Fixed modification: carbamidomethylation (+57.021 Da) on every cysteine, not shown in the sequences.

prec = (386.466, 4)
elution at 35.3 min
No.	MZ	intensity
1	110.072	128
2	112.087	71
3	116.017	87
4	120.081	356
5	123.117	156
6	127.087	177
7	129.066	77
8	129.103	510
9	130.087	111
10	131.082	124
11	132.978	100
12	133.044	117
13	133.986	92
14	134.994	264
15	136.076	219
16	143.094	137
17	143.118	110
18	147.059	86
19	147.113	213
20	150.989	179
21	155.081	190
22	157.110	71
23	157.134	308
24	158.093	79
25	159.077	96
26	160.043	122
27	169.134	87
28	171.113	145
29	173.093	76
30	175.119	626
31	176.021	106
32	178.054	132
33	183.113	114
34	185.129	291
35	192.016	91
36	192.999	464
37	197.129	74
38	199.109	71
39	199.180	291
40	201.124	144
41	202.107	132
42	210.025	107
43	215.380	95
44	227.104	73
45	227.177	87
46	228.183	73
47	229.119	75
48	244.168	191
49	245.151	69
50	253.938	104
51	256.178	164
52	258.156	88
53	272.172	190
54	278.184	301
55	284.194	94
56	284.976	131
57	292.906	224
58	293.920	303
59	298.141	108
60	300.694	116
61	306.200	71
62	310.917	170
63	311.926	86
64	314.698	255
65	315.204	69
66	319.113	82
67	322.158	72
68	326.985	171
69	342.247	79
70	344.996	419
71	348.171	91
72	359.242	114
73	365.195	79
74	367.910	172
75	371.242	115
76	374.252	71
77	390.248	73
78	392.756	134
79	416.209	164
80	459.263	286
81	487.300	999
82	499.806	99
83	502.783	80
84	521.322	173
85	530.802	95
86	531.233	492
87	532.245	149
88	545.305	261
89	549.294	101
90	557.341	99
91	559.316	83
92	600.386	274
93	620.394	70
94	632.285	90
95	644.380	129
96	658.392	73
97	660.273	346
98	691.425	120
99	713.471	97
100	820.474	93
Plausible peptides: {"RVCDEVAIIPSKR": "99%"}
Molecular formula: C65H115N21O20S | Theoretical neutral mass: 1541.8348 Da | Intensity explained: 24% | Cleavages seen: 10 of 12 | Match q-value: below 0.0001 | From protein: 40S ribosomal protein S17 (Esi_0035_0049, D7FYT5) | Protein's organism: Ectocarpus siliculosus | Order taken from the database: R1-V2, S11-K12
Annotation:
y1 +R 175.119
y3 +SK 390.248
y4 +P 487.300
y5 +I 600.386
y5++ 300.694
y6 +I 713.471
y7++ +A 392.756
b2 +RV 256.178
b3 +C 416.209
b4 +D 531.233
b5 +E 660.273
y1-H2O 157.110
y1-NH3 158.093
a2 228.183
a5 632.285
imm. R-NH3 112.087
imm. C(cam) 133.044

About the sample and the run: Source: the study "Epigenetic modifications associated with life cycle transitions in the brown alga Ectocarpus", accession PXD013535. The biological material was derived from Ectocarpus siliculosus. Conditions of this sample: strain: Ec32; material: histones from isolated nuclei; extract: acid-extracted histones, SDS-PAGE gel band, protease digest. Proteins were cut into peptides with trypsin. The instrument was Q Exactive HF-X, and the fragmentation method was HCD.